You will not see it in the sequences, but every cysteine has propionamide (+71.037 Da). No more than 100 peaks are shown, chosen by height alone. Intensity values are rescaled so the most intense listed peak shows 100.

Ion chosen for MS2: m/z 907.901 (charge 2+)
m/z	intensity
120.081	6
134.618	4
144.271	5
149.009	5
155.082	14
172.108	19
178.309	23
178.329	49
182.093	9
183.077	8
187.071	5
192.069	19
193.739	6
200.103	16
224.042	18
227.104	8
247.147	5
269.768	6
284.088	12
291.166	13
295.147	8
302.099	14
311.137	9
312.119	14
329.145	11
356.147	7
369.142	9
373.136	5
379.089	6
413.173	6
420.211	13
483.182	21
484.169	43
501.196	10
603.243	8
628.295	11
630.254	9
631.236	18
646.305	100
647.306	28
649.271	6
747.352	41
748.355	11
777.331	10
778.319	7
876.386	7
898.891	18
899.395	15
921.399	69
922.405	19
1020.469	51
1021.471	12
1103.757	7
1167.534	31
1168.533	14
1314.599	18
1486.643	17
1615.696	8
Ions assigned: 646.305 -> y6 | 921.399 -> y8 | 1020.469 -> y9 | 484.169 -> b5-NH3 | 747.352 -> y7 | 1167.534 -> y10 | 647.306 -> y6 isotope | 483.182 -> b5-H2O | 922.405 -> y8 isotope | 172.108 -> a2 | 898.891 -> prec-H2O²⁺ | 631.236 -> b6-NH3 | 1314.599 -> y11 | 1486.643 -> y13 | 200.103 -> b2 | 899.395 -> prec-H2O²⁺ isotope | 1168.533 -> y10 isotope | 312.119 -> b3-NH3 | 302.099 -> int EGD | 420.211 -> y4 | 291.166 -> y3 | 1021.471 -> y9 isotope | 284.088 -> int EGD-H2O | 329.145 -> b3 | 748.355 -> y7 isotope | 628.295 -> y6-H2O | 501.196 -> b5 | 182.093 -> b2-H2O | 630.254 -> b6-H2O | 311.137 -> b3-H2O | 369.142 -> b4-NH3 | 1615.696 -> y14 | 183.077 -> b2-NH3 | 295.147 -> int FF | 227.104 -> int PE | 356.147 -> int PEE | 876.386 -> b8-H2O | 120.081 -> imm(F) | 373.136 -> int AEGD | 247.147 -> int FV | 187.071 -> int EG
Assignment: QAEGDFFVCTPEEGSK (confidence 0.99)
Mods: only the fixed ones | Cleavages seen: 10 of 15 | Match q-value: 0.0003 | Precursor neutral mass: 1813.787 Da | Order taken from the database: Q1-A2, G4-D5, P11-E12, G14-K16

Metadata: The proteins had been digested by trypsin. Spectra from Orbitrap Fusion Lumos.